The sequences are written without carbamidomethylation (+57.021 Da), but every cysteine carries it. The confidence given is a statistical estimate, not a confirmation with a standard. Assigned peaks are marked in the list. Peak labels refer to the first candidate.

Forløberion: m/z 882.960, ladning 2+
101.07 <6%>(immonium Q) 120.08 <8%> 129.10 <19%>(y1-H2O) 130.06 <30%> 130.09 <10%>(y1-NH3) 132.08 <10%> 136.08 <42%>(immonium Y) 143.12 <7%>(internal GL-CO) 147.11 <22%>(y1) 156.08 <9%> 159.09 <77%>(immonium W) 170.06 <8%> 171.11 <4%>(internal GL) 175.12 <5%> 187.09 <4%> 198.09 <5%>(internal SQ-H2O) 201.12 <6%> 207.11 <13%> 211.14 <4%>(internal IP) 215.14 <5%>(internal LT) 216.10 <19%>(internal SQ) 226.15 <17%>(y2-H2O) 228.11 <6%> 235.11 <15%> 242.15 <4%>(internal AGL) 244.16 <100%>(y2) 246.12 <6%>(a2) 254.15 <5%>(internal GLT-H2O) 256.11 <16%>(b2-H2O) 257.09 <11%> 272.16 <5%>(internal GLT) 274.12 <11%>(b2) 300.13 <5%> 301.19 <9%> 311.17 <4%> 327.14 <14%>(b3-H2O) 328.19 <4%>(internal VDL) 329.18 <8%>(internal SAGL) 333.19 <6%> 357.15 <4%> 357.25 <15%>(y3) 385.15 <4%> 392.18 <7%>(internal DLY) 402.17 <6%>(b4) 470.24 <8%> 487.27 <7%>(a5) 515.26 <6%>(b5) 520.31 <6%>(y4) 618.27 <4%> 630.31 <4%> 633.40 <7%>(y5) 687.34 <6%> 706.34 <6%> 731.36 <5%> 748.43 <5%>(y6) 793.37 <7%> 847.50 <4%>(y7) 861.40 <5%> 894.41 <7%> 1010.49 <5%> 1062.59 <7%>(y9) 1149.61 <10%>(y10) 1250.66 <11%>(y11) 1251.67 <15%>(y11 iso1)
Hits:
  WSAGLTSSQVDLYIPK: almost certain
Chemical formula: C81H125N19O25 | Monoisotopic mass: 1763.9094 Da | Bond coverage: 12 of 15 | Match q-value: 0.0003 | From protein: Corticosteroid-binding globulin (SERPINA6, P08185) | Residues: 288-303 | Neutral mass: 1763.905 Da | Residues whose order the peaks leave open: W1-S2, A3-G4, S8-Q9

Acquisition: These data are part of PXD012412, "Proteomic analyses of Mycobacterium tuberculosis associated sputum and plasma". Species listed for the study: Mycobacterium tuberculosis and Homo sapiens. Proteomic survey of sputum and blood plasma from people with active tuberculosis, latent tuberculosis and healthy individuals, aiming to find biomarkers that distinguish infection outcomes. Sample conditions: material: blood plasma; extract: FASP tryptic digest. Proteins were cut into peptides with trypsin. For these measurements the instrument was Q Exactive and fragmentation was done by HCD.